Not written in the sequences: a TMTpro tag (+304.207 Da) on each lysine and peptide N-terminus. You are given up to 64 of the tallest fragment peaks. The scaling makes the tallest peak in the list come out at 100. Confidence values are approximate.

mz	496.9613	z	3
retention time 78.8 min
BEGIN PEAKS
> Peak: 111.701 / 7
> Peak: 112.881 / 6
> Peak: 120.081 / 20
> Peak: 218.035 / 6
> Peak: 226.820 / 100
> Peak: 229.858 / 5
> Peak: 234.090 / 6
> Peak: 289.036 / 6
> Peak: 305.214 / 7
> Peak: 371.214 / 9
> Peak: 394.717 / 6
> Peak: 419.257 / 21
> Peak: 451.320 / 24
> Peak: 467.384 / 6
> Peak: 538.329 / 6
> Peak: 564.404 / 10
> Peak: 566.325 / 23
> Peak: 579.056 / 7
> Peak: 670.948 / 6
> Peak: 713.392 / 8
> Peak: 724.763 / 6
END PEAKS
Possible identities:
#1 NFFPDIK [high]
PTMs: only the fixed ones | Formula: C59[13C]14H111N11[15N]4O17 | Precursor error: -0.9 ppm | Share of listed intensity explained: 40% | Cleavages seen: 5 of 6 | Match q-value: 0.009 | Protein: Metallo-beta-lactamase superfamily protein (Bd1301, Q6MNF6) | Location: 84-90 | Order not shown by the fragments: P4-D5
Interpreted peaks: 451.320 -> y1, 566.325 -> b2, 419.257 -> b1, 120.081 -> immonium F, 564.404 -> y2, 713.392 -> b3, 305.214 -> cleaved tag, 538.329 -> a2

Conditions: Organism: Bdellovibrio bacteriovorus HD100. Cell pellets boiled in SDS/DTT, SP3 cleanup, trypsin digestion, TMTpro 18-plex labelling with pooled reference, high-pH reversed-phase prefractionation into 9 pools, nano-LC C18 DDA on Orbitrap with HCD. The sample: strain: HD100 and K-12 MG1655; material: cell pellet; genotype: wild type; medium: Ca/HEPES buffer. Enzyme: trypsin. The peptides were measured on Orbitrap Fusion Lumos.